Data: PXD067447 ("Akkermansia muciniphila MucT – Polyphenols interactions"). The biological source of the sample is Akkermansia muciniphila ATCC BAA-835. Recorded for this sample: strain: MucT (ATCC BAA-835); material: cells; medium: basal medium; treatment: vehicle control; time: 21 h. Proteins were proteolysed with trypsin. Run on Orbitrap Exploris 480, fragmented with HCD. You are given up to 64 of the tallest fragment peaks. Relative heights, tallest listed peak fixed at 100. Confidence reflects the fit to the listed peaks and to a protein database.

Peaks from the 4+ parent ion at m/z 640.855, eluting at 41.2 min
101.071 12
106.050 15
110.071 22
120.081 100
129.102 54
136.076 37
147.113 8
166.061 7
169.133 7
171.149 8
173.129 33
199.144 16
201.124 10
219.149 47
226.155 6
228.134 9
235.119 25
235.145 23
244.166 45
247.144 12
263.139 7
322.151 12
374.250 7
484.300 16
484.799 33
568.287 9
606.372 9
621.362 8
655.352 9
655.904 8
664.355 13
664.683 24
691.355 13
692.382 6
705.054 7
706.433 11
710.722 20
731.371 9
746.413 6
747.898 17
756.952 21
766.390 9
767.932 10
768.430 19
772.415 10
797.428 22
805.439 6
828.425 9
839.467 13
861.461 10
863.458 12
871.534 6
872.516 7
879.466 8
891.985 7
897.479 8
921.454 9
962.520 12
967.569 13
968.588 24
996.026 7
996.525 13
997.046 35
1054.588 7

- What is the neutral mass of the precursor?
  2559.391 Da, from (m/z − 1.00728) × 4.

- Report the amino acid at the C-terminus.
  It is lysine (K).

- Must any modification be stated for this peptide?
  Nope.

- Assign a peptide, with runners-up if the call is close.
  FVSPHPIGFRQDLVQAFTYLPK, 90%

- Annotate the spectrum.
  120.081 (imm(F)) | 129.102 (y1-18) | 219.149 (a2) | 244.166 (y2) | 136.076 (imm(Y)) | 997.046 (y17(2+)) | 235.119 (internal PH) | 797.428 (b14(2+)) | 110.071 (imm(H)) | 710.722 (y18(3+)) | 768.430 (y6) | 747.898 (b13(2+)) | 691.355 (b12(2+)) | 839.467 (y7) | 247.144 (b2) | 322.151 (internal SPH) | 101.071 (imm(Q)) | 861.461 (b15(2+)) | 228.134 (internal VQ) | 568.287 (b5) | 621.362 (y5) | 147.113 (y1) | 891.985 (y15(2+)) | 226.155 (y2-18)